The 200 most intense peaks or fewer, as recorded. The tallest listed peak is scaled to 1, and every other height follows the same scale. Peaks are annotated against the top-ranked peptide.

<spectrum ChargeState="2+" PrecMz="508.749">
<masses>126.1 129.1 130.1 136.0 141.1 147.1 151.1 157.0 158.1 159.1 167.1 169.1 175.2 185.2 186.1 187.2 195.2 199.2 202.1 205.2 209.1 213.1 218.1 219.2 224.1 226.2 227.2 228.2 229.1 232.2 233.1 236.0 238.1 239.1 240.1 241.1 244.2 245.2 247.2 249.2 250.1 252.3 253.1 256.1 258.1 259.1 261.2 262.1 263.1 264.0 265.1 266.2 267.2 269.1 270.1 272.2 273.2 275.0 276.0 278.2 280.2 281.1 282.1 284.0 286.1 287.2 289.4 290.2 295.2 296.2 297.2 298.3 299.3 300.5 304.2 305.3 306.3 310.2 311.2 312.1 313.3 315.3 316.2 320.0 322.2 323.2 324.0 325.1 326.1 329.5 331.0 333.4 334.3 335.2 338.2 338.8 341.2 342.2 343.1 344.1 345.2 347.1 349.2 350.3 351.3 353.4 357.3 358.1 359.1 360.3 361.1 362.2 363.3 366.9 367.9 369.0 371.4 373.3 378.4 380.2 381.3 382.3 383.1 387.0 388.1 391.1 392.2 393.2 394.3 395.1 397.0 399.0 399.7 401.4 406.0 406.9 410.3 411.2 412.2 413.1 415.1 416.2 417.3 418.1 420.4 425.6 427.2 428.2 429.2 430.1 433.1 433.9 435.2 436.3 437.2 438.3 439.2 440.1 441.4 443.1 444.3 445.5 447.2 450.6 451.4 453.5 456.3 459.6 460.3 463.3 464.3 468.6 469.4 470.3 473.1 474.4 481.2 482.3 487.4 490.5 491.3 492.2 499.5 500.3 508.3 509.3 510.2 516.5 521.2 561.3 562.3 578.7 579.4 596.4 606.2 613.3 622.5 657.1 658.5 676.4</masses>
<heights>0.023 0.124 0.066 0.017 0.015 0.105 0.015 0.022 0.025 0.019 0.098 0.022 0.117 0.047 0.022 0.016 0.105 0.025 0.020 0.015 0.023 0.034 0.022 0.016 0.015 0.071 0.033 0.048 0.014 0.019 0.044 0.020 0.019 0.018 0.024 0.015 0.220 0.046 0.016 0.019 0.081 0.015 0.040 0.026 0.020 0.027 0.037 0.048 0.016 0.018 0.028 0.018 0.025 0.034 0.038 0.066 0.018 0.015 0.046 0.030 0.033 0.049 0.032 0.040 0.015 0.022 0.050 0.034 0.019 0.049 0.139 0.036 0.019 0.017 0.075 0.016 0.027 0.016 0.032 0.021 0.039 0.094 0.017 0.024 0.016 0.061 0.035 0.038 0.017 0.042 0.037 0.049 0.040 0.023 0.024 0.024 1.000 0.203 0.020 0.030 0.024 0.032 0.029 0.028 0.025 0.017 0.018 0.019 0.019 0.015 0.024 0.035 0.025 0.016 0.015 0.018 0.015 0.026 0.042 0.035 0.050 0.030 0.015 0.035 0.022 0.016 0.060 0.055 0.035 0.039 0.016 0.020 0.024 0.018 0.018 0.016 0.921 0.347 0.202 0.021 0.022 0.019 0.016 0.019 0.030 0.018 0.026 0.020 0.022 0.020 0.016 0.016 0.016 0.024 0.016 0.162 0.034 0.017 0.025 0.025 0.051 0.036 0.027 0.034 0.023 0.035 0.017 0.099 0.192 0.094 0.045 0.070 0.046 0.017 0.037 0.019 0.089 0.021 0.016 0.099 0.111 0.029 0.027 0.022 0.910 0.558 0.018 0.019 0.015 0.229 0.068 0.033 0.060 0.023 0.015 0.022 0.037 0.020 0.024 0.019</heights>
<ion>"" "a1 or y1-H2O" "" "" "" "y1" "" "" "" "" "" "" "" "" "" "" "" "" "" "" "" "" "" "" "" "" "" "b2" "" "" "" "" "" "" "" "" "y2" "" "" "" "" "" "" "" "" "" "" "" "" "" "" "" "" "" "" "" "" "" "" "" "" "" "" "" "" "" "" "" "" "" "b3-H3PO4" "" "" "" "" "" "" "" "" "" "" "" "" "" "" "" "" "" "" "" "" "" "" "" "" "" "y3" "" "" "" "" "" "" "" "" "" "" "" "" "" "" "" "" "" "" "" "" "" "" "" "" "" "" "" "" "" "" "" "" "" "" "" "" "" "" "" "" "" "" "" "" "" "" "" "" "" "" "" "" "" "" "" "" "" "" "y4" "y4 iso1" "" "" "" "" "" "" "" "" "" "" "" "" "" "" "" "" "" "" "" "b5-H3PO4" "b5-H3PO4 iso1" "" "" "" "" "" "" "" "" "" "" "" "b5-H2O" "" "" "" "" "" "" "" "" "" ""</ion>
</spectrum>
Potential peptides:
1. RAS(ph)PSPPPK, low, 55%
2. RASPS(ph)PPPK, low, 45%
Observed mass: 1015.483 Da

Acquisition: Species sampled: Mus musculus. Instrument for these spectra: Orbitrap Fusion Lumos. Low-resolution MS/MS; allow 0.5 m/z on fragment masses.